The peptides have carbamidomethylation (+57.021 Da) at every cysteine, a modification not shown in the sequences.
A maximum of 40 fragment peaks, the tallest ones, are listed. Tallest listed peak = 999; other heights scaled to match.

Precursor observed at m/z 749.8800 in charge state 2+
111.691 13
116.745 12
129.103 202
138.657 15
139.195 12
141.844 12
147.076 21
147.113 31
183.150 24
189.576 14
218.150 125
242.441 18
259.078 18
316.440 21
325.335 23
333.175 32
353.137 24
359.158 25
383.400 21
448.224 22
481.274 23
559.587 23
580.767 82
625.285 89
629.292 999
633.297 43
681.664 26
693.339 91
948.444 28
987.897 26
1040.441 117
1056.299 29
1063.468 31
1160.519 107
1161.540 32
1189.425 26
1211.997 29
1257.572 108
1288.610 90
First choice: KLPPDSLDWNDAK (98%)
Calculated mass: 1497.7464 Da; Protein match: FYVE, RhoGEF and PH domain-containing protein 4 (FGD4, Q96M96); Position in protein: 365-377; Protein's organism: Homo sapiens
Explained peaks:
y1 +K: 147.11
y2 +A: 218.15
y3 +D: 333.18
y5 +WN: 633.30
y8 +SLD: 948.44
y9 +D: 1063.47
y10 +P: 1160.52
y10 2+: 580.77
y11 +P: 1257.57
y11 2+: 629.29
y1-H2O: 129.10
internal-PPDSLD: 625.29

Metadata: Species: Homo sapiens. The sample was digested using trypsin. MS2 fragmentation method: HCD.